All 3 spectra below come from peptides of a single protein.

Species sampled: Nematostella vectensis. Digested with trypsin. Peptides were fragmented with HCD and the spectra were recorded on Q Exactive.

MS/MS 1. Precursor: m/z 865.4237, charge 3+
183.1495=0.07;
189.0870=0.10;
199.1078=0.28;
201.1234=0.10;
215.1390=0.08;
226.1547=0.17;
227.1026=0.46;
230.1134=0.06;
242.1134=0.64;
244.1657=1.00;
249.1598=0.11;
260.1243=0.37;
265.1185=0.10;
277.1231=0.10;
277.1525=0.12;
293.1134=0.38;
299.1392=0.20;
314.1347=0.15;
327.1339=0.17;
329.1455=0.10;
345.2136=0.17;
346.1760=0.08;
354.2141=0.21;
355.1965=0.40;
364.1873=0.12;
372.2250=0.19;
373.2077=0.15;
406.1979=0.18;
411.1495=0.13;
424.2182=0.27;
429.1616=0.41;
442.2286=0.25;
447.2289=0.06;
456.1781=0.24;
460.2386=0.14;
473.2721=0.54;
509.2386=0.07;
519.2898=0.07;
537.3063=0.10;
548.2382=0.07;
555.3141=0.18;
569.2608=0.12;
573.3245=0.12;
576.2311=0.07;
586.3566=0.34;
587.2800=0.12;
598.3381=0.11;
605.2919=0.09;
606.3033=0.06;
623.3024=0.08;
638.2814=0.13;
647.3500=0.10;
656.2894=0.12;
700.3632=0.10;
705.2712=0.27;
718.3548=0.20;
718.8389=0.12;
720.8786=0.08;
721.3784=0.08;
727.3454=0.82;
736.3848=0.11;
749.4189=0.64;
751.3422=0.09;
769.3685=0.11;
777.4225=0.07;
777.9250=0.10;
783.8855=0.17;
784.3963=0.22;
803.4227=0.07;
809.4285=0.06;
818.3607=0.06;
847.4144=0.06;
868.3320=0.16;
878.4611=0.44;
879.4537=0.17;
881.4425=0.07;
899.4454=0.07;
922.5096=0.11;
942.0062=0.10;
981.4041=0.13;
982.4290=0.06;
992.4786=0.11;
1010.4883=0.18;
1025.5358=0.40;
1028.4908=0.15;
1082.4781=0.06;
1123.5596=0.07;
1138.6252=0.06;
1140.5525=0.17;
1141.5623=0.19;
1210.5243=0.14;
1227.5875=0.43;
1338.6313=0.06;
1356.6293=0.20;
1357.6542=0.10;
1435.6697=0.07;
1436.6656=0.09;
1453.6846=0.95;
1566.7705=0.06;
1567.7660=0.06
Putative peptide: STAISLYYELPESDFEYITQPK - secure
Marked peaks:
189.09,b(2)
199.11,PE-CO internal
201.12,IS internal
215.14,IT internal
226.15,y(2)-H2O
227.10,PE internal
230.11,TQ internal
242.11,b(3)-H2O
244.17,y(2)
249.16,LY-CO internal
260.12,b(3)
265.12,YE-CO internal
277.15,LY internal
293.11,YE internal
299.14,YY-CO internal
314.13,PES internal
327.13,YY internal
345.21,a(4)
346.18,SLY-H2O internal
354.21,y(3)-H2O
355.20,b(4)-H2O
364.19,SLY internal
372.23,y(3)
373.21,b(4)
406.20,YEL internal
429.16,PESD internal
442.23,b(5)-H2O
456.18,YYE internal
460.24,b(5)
473.27,y(4)
555.31,b(6)-H2O
569.26,LYYE internal
573.32,b(6)
576.23,PESDF internal
586.36,y(5)
605.29,y(10)-H2O++
705.27,PESDFE internal
718.84,y(12)-NH3++
727.35,y(12)++
736.38,b(7)
749.42,y(6)
783.89,y(13)++
878.46,y(7)
881.44,b(8)-H2O
899.45,b(8)
1010.49,b(9)-H2O
1025.54,y(8)
1028.49,b(9)
1123.56,b(10)-H2O
1140.55,y(9)
1141.56,y(9) isotope
1227.59,y(10)
1338.63,y(11)-H2O
1356.63,y(11)
1435.67,y(12)-H2O
1436.67,y(12)-NH3
1453.68,y(12)
1566.77,y(13)
1567.77,y(13) isotope

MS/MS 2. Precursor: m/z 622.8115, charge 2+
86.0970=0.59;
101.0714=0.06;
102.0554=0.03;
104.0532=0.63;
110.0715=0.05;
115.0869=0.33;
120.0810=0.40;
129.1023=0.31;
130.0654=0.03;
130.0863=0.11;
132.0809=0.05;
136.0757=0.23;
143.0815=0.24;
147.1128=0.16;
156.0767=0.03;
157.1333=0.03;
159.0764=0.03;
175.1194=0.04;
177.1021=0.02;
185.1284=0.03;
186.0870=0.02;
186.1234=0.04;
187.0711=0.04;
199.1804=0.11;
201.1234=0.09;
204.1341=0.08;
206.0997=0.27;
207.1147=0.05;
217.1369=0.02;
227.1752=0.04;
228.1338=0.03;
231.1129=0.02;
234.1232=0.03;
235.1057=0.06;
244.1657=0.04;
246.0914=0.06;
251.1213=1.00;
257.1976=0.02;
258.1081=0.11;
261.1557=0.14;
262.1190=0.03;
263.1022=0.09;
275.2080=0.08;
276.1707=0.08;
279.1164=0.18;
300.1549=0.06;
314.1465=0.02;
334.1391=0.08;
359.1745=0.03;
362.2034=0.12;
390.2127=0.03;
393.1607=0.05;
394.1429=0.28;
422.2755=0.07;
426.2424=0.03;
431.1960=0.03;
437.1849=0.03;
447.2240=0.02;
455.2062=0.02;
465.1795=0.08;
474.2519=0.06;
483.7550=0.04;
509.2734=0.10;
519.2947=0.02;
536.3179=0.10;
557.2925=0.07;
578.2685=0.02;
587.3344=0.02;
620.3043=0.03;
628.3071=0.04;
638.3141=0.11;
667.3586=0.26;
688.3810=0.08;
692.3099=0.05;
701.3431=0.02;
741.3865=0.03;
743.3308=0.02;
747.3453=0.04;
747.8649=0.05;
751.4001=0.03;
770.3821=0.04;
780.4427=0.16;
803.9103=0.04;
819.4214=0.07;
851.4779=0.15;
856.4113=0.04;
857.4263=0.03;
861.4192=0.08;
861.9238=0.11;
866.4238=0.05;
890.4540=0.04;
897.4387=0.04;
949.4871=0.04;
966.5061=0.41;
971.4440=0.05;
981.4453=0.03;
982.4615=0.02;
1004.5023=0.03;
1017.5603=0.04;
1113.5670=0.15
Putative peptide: MFDAIMNFKK - secure
Marked peaks:
86.10,imm(L/I)
104.05,imm(M)
120.08,imm(F)
129.10,y(1)-H2O
130.09,y(1)-NH3
147.11,y(1)
157.13,AI-CO internal
159.08,DA-CO internal
185.13,AI internal
187.07,DA internal
234.12,NF-CO internal
235.11,FD-CO internal
246.09,MN internal
251.12,a(2)
257.20,y(2)-H2O
262.12,NF internal
263.10,FD internal
275.21,y(2)
276.17,FK internal
279.12,b(2)
300.15,DAI internal
334.14,FDA internal
359.17,IMN internal
390.21,NFK internal
393.16,MNF internal
394.14,b(3)
422.28,y(3)
426.24,y(7)++
431.20,DAIM internal
437.18,a(4)
447.22,FDAI internal
465.18,b(4)
483.76,y(8)++
519.29,y(4)-NH3
536.32,y(4)
557.29,y(9)++
578.27,b(5)
667.36,y(5)
780.44,y(6)
851.48,y(7)
949.49,y(8)-NH3
966.51,y(8)
1113.57,y(9)

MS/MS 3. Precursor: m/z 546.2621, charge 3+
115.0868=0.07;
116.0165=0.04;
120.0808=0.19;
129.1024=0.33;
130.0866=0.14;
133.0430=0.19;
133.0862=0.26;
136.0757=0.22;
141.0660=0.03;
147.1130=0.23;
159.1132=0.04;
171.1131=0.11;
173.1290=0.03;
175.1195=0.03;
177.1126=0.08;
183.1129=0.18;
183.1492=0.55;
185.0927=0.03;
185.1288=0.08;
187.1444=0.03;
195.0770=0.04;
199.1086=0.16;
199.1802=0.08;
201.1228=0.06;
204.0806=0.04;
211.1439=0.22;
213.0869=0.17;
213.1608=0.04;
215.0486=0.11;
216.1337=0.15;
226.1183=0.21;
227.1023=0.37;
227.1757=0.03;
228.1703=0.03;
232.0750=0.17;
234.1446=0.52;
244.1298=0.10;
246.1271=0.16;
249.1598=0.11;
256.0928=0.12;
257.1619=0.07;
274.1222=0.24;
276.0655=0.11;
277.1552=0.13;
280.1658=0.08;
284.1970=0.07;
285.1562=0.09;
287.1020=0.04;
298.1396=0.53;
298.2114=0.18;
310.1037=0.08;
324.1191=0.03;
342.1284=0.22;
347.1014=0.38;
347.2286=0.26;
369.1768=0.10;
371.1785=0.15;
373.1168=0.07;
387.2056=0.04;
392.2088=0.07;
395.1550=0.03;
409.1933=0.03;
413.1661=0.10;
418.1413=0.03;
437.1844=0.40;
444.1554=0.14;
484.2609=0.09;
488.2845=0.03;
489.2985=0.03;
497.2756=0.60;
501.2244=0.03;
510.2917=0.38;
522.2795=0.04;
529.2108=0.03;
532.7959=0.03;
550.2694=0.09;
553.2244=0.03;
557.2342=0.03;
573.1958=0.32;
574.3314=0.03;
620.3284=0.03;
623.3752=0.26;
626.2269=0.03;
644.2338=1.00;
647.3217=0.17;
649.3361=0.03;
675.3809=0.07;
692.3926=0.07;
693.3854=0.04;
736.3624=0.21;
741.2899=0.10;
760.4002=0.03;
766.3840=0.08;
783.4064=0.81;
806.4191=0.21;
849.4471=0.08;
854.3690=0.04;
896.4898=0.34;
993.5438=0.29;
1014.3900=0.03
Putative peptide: AC[Carbamidomethyl]DPEAPLC[Carbamidomethyl]LYISK - secure
Marked peaks:
129.10,y(1)-H2O
130.09,y(1)-NH3
133.04,imm(C(cam))
136.08,imm(Y)
147.11,y(1)
173.13,IS-CO internal
183.11,IS-H2O internal
183.15,PL-CO internal
185.09,DP-CO internal
199.11,PE-CO internal
201.12,IS internal
204.08,a(2)
211.14,PL internal
213.09,DP internal
216.13,y(2)-H2O
227.10,PE internal
232.08,b(2)
234.14,y(2)
246.13,LC[Carbamidomethyl]-CO internal
249.16,LY-CO internal
274.12,LC[Carbamidomethyl] internal
276.07,C[Carbamidomethyl]D internal
277.16,LY internal
298.14,PEA internal
324.12,DPE-H2O internal
342.13,DPE internal
347.10,b(3)
347.23,y(3)
373.12,C[Carbamidomethyl]DP internal
387.21,LC[Carbamidomethyl]L internal
392.21,y(6)++
413.17,DPEA internal
437.18,C[Carbamidomethyl]LY internal
444.16,b(4)
484.26,PLC[Carbamidomethyl]L internal
497.28,y(8)++
510.29,y(4)
532.80,y(9)++
550.27,LC[Carbamidomethyl]LY internal
573.20,b(5)
623.38,y(5)
626.23,b(6)-H2O
644.23,b(6)
647.32,PLC[Carbamidomethyl]LY internal
741.29,b(7)
760.40,PLC[Carbamidomethyl]LYI internal
766.38,y(6)-NH3
783.41,y(6)
854.37,b(8)
896.49,y(7)
993.54,y(8)

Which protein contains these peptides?
Tr-type G domain-containing protein (NEMVEDRAFT_v1g162182, A7RSB9).

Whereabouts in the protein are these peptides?
STAISLYYELPESDFEYITQPK (60-81), MFDAIMNFKK (272-281), ACDPEAPLCLYISK (359-372).

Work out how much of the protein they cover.
46 of 831 residues, which is 6%.